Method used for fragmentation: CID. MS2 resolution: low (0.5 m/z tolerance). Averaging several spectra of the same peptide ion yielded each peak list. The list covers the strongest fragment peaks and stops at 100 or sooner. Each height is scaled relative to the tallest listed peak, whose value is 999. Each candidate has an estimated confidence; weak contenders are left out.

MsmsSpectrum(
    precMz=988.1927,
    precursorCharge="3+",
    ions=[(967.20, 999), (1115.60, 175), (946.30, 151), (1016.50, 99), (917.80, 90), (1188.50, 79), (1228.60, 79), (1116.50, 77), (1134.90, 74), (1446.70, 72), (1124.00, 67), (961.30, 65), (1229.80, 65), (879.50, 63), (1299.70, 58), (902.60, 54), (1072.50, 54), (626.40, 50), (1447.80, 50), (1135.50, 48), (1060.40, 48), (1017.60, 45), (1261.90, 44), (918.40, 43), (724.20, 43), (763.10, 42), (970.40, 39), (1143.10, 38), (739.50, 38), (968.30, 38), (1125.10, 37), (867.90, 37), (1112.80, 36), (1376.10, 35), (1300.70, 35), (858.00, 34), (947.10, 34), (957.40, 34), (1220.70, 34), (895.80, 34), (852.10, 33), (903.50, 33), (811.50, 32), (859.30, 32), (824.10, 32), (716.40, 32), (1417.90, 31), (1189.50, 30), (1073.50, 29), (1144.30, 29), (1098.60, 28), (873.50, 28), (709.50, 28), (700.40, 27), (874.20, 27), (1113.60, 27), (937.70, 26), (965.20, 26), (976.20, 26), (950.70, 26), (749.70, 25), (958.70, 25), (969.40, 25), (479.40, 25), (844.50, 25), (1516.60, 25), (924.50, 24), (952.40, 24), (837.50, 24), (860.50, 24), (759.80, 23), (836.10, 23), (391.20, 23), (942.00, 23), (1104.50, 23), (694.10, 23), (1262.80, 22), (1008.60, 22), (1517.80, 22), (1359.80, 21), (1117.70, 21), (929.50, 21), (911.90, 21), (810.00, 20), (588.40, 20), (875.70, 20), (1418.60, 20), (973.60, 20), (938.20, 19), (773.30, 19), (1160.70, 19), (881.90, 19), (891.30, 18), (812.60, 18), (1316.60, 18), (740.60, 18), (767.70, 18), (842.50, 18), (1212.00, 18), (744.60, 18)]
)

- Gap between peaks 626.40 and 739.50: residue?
  The gap comes to 113.10. The residue that fits is leucine or isoleucine (L/I), residue mass 113.08.

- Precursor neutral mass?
  2961.556 Da [(m/z − 1.00728) × 3].

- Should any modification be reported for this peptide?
  Yes. The peptide carries the following: oxidation on M5.

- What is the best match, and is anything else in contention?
  1. IVDLM[Oxidation]KQLDEDTVFALVNYIFFKGK | 0.99

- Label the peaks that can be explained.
  626.40 = y5, 716.40 = b6, 739.50 = y6, 740.60 = y6 13C, 844.50 = b7, 867.90 = b15++, 917.80 = y23+++, 924.50 = b16++, 946.30 = y16++, 957.40 = b8, 1016.50 = y8, 1017.60 = y8 13C, 1072.50 = b9, 1073.50 = b9 13C, 1098.60 = y9-NH3, 1115.60 = y9, 1116.50 = y9 13C, 1124.00 = y19++, 1228.60 = y10, 1299.70 = y11, 1300.70 = y11 13C, 1316.60 = b11, 1446.70 = y12, 1447.80 = y12 13C

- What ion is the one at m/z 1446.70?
  For m/z 1446.70, the assignment is y12: the last 12 residues (FALVNYIFFKGK), charge 1+.

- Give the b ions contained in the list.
  b6, b7, b8, b9, b11, b15 and b16.

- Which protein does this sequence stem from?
  Alpha-1-antiproteinase (Serpina1, P17475), residues 187 to 211.

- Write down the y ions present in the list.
  y5, y6, y8, y9, y10, y11, y12, y16, y19 and y23.